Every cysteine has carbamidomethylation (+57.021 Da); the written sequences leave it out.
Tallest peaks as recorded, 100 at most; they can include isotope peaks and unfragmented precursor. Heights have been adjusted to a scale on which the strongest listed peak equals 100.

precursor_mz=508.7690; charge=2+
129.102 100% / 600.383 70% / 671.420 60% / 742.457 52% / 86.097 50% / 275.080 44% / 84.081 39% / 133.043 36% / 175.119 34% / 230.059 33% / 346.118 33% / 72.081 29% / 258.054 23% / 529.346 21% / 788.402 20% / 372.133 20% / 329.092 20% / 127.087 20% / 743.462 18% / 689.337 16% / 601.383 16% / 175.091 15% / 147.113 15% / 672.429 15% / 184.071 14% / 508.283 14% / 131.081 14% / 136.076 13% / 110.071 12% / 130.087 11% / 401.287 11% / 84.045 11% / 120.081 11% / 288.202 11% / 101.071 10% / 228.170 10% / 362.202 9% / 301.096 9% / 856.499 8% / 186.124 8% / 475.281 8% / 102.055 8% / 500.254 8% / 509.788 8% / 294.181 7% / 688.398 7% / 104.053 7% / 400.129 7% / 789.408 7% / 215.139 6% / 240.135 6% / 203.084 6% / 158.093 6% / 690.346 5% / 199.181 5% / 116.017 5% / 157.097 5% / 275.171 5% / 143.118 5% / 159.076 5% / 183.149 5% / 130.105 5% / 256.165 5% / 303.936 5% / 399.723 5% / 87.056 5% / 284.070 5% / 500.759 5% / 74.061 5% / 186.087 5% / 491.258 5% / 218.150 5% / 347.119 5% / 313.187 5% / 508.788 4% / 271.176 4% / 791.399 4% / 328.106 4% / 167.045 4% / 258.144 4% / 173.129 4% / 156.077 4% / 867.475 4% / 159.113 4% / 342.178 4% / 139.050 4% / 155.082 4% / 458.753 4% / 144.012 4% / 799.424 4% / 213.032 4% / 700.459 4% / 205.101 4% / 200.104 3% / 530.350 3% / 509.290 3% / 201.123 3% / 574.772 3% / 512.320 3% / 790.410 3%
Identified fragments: 175.12 is y1 +R; 288.20 is y2 +I; 401.29 is y3 +L; 529.35 is y4 +Q; 600.38 is y5 +A; 671.42 is y6 +A; 742.46 is y7 +A; 856.50 is y8 +N; 275.08 is b2 +CN; 346.12 is b3 +A; 158.09 is y1-NH3; 271.18 is y2-NH3; 512.32 is y4-NH3; 258.05 is b2-NH3; 328.11 is b3-H2O; 329.09 is b3-NH3; 400.13 is b4-NH3; 133.04 is a1; 500.25 is prec-NH3++; 186.09 is int NA; 200.10 is int AQ; 313.19 is int AQL; 342.18 is int AAAQ; 84.05 is Q-NH3 immonium; 86.10 is L/I immonium; 87.06 is N immonium; 101.07 is Q immonium; 347.12 is b3 13C; 500.76 is prec-NH3++ 13C; 530.35 is y4 13C; 601.38 is y5 13C; 672.43 is y6 13C; 743.46 is y7 13C
Ranking:
1. CNAAAQLIR (99%)
Chemical formula: C41H73N15O13S | Precursor mass error: +0.1 ppm | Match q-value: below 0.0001 | Observed mass: 1015.523 Da | Order not shown by the fragments: none

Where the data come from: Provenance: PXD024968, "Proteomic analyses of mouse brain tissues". Sample source (organism): Mus musculus. Protease used: trypsin. Instrument and fragmentation method: Q Exactive HF, HCD.